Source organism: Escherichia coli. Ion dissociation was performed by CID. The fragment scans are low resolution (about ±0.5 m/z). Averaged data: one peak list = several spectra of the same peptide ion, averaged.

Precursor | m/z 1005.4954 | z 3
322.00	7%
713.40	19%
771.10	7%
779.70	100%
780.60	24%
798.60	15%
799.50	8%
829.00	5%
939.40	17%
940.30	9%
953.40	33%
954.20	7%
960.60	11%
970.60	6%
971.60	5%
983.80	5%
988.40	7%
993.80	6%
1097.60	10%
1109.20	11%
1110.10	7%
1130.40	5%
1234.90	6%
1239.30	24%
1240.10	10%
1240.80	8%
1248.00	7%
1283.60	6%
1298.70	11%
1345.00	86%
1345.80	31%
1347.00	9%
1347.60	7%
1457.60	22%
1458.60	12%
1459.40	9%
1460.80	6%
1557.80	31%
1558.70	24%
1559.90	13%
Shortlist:
#1 GAAKPIPFAEDTC(cam)VPPEHLADYIAEFR (strong)
Mods: carbamidomethylation on C13; Molecular formula: C137H204N34O41S; Intensity explained: 45%; Backbone bonds with an ion: 7 of 26; Organism: Escherichia coli; Order taken from the database: G1-A3, K4-I6, P7-C13, P16-D21, Y22-E25, F26-R27
Peaks accounted for:
- y6, 798.60
- y12, 1460.80
- y13, 1557.80
- y13++, 779.70
- y14++, 829.00
- y21++, 1239.30
- y24+++, 939.40
- b14, 1457.60
- b21++, 1109.20
- b25++, 1347.60
- y9 or b11, 1097.60
- y6 isotope, 799.50
- b14 isotope, 1458.60
- y13 isotope, 1558.70